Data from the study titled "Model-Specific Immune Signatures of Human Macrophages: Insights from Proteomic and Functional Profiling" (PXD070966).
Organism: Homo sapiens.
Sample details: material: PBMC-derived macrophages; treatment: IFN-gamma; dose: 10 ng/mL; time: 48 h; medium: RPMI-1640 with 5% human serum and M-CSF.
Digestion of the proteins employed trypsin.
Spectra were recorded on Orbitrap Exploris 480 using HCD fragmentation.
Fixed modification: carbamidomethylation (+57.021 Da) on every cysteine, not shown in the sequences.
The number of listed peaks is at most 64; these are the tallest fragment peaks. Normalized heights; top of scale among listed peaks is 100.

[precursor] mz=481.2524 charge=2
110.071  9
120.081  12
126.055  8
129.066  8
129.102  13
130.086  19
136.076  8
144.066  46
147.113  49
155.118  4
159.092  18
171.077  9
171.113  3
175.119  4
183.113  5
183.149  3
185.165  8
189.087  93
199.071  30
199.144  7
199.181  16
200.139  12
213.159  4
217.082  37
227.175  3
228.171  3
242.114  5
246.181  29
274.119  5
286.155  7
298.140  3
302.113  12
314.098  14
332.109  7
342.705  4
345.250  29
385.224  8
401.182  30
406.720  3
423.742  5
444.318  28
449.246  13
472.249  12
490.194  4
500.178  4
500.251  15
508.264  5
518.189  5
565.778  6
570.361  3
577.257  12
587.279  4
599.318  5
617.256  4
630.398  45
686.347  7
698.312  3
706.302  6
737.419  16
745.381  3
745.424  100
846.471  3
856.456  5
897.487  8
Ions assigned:
- 129.102: y1-H2O
- 130.086: y1-NH3
- 147.113: y1
- 159.092: imm(W)
- 189.087: a2
- 199.071: b2-H2O
- 199.144: int(VV)
- 217.082: b2
- 228.171: y2-H2O
- 246.181: y2
- 274.119: int(DW-CO)
- 286.155: int(WV)
- 302.113: int(DW)
- 314.098: b3-H2O
- 332.109: b3
- 345.250: y3
- 385.224: int(WVV)
- 401.182: int(DWV)
- 423.742: y7 2+
- 444.318: y4
- 472.249: prec-H2O 2+
- 490.194: a4
- 500.178: b4-H2O
- 500.251: int(DWVV)
- 518.189: b4
- 617.256: b5
- 630.398: y5
- 698.312: b6-H2O
- 745.424: y6
- 846.471: y7
Call: DTDWVVVK (confidence 99%)
Modified residues: none
Formula: C44H68N10O14
Theoretical neutral mass: 960.4916 Da
Error: -1.5 ppm
Bonds covered: 7 of 7
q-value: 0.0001
Protein: Phosphatidylinositol 4-kinase type 2-alpha (PI4K2A, Q9BTU6)
Residues: 329-336
Taxon: Homo sapiens
Precursor neutral mass: 960.490 Da
Order not fixed by the main ion series: none